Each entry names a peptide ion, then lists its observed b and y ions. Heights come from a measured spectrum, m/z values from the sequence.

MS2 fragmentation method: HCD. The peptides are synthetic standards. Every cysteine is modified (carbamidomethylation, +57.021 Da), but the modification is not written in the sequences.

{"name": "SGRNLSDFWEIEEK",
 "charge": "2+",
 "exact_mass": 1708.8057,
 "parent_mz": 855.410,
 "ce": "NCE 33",
 "mz_values": [147.11,276.16,301.16,405.20,415.20,439.21,518.28,528.29,532.25,596.77,615.32,647.32,648.31,653.31,717.84,730.35,782.36,833.40,877.42,980.47,1063.50,1095.50,1182.53,1192.54,1295.62,1305.62,1409.66,1434.66,1563.71],
 "intensity_values": [29,33,8,26,5,5,30,5,13,27,7,10,2,3,3,64,2,10,46,9,37,2,5,100,3,23,3,34,16],
 "label": ["y1","y2","b3","y3","b4","b8++","y4","b5","b9++","b10++","b6","y5","y10++","b11++","b12++","b7","b13++","y6","b8","y7","b9","y8","y9","b10","y10","b11","y11","b12","b13"]}

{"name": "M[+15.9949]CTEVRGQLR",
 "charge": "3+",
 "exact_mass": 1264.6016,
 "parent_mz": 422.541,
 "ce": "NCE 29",
 "mz_values": [175.12,288.20,308.07,315.20,364.73,429.25,473.28,479.78,559.79],
 "intensity_values": [13,4,5,20,85,38,13,100,71],
 "label": ["y1","y2","b2","y5++","y6++","y7++","y4","y8++","y9++"]}

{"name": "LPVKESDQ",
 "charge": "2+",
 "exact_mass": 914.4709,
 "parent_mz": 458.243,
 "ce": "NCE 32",
 "mz_values": [147.08,211.14,262.10,385.21,401.70,606.27,705.34,769.41,802.39],
 "intensity_values": [31,10,6,3,100,50,45,7,45],
 "label": ["y1","b2","y2","b7++","y7++","y5","y6","b7","y7"]}

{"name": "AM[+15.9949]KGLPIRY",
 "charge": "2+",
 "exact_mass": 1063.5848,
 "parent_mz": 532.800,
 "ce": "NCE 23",
 "mz_values": [182.08,219.08,338.18,347.17,404.20,423.76,442.26,451.27,497.28,517.28,548.32,661.40,718.42,846.52],
 "intensity_values": [16,35,5,11,8,57,16,16,14,32,73,11,100,59],
 "label": ["y1","b2","y2","b3","b4","y7++","b8++","y3","y8++","b5","y4","y5","y6","y7"]}

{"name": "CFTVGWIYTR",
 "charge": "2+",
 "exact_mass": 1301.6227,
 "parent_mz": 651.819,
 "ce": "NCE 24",
 "mz_values": [175.12,276.17,308.11,409.15,439.23,508.22,552.31,565.24,738.39,751.32,795.41,864.41,894.48,995.53,1142.60],
 "intensity_values": [4,6,42,35,16,6,21,5,22,4,100,3,39,74,3],
 "label": ["y1","y2","b2","b3","y3","b4","y4","b5","y5","b6","y6","b7","y7","y8","y9"]}

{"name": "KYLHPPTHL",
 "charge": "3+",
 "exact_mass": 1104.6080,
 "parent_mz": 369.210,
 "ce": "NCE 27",
 "mz_values": [132.10,269.16,271.66,282.66,292.17,351.19,370.21,407.73,419.23,467.26,487.76,489.26,542.31,564.31,701.37,837.46],
 "intensity_values": [14,18,8,100,1,24,7,4,2,47,5,30,29,95,5,4],
 "label": ["y1","y2","b4++","y5++","b2","y6++","y3","y7++","b7++","y4","b8++","y8++","b4","y5","y6","b7"]}